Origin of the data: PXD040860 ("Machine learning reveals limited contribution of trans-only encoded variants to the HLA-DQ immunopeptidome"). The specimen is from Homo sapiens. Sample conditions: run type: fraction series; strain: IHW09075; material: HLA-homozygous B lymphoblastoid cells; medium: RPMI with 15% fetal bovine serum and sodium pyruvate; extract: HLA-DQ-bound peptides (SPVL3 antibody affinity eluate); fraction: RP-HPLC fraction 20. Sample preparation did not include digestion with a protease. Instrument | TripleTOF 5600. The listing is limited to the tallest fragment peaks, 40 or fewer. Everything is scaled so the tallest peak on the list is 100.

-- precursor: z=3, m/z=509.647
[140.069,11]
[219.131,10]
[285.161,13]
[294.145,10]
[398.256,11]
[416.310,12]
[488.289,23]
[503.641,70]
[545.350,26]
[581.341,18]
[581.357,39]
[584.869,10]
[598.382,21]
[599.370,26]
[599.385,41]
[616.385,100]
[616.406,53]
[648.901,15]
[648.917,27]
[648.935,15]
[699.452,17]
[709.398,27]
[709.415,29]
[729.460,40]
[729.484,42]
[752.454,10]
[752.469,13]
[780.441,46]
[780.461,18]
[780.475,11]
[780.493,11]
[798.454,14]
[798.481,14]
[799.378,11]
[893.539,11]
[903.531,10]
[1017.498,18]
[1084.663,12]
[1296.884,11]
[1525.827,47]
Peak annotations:
416.310 y(3) +RIK
545.350 y(4) +E
616.385 y(5) +A
729.460 y(6) +I
1084.663 y(9) +RQA
599.385 y(10)^2 +L
648.917 y(11)^2 +V
699.452 y(12)^2 +T
599.370 b(5)
798.454 b(7) +QA
598.382 y(5)-H2O
581.341 b(5)-H2O
709.398 b(6)-H2O
780.441 b(7)-H2O
893.539 b(8)-H2O
503.641 precursor-H2O^3
398.256 int(LRQ)
Potential peptides:
#1 ETVLRQAIAERIK	firm, 99%
Mods: none; Formula: C66H119N21O20; Monoisotopic mass: 1525.8940 Da; Share of listed intensity explained: 54%; Backbone bonds with an ion: 9 of 12; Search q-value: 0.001; Species: Homo sapiens; Precursor neutral mass: 1525.919 Da; Order not shown by the fragments: Q6-A7, R11-K13